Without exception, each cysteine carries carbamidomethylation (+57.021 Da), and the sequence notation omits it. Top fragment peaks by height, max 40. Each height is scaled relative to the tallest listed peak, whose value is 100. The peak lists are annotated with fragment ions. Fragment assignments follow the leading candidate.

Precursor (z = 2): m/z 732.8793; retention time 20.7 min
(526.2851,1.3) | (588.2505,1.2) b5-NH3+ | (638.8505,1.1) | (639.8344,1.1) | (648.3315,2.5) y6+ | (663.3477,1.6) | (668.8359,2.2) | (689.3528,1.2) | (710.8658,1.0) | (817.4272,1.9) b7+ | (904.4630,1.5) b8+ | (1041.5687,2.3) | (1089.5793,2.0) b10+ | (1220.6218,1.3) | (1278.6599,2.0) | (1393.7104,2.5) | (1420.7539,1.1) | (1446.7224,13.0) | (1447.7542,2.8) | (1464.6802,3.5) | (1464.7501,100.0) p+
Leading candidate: TSMREIVSGKDNK 0.90
Molecular formula: C59H105N19O22S
Calculated monoisotopic mass: 1463.7402 Da
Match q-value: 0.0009
Stretches of unproven order: T1-V7, G9-K10, D11-K13

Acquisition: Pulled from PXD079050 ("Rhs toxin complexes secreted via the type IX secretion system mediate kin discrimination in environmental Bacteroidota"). Species sampled: Chryseobacterium nematophagum. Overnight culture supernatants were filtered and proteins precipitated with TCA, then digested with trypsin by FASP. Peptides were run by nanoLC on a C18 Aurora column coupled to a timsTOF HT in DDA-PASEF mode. Sample conditions: material: culture supernatant (secreted proteins); genotype: wild type; time: overnight culture; extract: TCA precipitation. The enzyme used for digestion was trypsin. The measurements were made on timsTOF HT.